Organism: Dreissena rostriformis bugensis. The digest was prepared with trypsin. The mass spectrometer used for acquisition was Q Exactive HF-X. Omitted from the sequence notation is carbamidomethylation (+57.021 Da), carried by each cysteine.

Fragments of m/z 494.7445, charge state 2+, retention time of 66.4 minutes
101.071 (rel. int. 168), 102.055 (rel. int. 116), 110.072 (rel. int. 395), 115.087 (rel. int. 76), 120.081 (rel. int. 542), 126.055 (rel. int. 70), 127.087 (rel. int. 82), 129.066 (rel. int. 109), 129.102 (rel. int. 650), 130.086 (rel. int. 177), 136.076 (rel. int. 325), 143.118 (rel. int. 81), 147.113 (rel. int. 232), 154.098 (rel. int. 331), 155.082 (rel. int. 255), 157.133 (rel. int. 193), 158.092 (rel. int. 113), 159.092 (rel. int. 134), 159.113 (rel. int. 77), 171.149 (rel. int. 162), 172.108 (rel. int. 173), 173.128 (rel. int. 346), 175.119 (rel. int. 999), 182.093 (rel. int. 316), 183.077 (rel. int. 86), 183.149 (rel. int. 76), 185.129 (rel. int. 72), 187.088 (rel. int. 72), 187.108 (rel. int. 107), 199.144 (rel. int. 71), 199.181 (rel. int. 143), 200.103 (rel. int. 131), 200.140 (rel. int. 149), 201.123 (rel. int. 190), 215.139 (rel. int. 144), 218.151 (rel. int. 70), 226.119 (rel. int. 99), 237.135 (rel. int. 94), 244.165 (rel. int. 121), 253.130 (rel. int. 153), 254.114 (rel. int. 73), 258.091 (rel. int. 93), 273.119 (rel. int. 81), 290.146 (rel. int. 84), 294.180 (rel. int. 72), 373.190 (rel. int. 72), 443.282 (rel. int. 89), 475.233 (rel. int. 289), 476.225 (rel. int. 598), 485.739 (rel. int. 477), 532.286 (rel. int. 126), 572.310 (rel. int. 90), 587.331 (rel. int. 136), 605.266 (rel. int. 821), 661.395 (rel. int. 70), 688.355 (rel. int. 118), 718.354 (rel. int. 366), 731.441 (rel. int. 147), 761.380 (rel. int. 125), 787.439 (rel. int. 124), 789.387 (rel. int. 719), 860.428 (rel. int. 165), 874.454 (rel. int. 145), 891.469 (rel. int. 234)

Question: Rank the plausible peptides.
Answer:
1. QAALEWDR, probability 0.99

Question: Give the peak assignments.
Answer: 101.071 is a1+, 102.055 is imm(E), 157.133 is internal-AL-CO, 158.092 is y1-NH3+, 159.092 is imm(W), 172.108 is a2+, 175.119 is y1+, 182.093 is b2-H2O+, 183.077 is b2-NH3+, 185.129 is internal-AL, 200.103 is b2+, 253.130 is b3-H2O+, 254.114 is b3-NH3+, 273.119 is y2-NH3+, 290.146 is y2+, 476.225 is y3+, 485.739 is parent-H2O++, 605.266 is y4+, 718.354 is y5+, 789.387 is y6+, 860.428 is y7+

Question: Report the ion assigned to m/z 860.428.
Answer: You are looking at y7+ at m/z 860.428, which corresponds to the last 7 residues (AALEWDR), charge 1+.

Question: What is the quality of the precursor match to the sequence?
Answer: Error -3.0 ppm vs. calculated m/z 494.7460.

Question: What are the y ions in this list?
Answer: y1, y2, y3, y4, y5, y6 and y7.